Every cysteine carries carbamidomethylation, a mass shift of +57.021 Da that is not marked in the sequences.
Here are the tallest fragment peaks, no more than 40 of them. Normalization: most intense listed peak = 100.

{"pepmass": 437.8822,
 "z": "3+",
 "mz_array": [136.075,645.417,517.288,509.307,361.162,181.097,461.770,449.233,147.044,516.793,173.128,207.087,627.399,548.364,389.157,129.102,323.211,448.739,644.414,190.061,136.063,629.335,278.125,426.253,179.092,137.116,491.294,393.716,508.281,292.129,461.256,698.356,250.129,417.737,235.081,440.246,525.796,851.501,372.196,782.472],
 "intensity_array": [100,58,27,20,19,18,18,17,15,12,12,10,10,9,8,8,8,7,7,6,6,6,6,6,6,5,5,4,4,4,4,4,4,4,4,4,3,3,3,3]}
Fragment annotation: imm. Y at 136.075, y1-H2O at 137.116, b2 at 292.129, y5²⁺ at 323.211, y7-H3PO4²⁺ at 426.253, y8-H3PO4²⁺ at 461.770, internal PNLR(+10) at 491.294, y9-H3PO4²⁺ at 525.796, y4 at 548.364, y5 at 645.417, y6 at 782.472, y7-H3PO4 at 851.501
Best hit: YQAS(ph)HPNLR(+10)K(+8)
Confidence in the match: 0.99
Next best: -
Formula: C41[13C]12H85N12[15N]6O18P; Theoretical neutral mass: 1310.6252 Da; Share of listed intensity explained: 46%; Bond coverage: 4 of 9; Neutral mass: 1310.625 Da; Order not shown by the fragments: Y1-Q2, A3-S4, N7-K10

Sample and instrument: The analysed material came from Homo sapiens. Acquired on Orbitrap Fusion.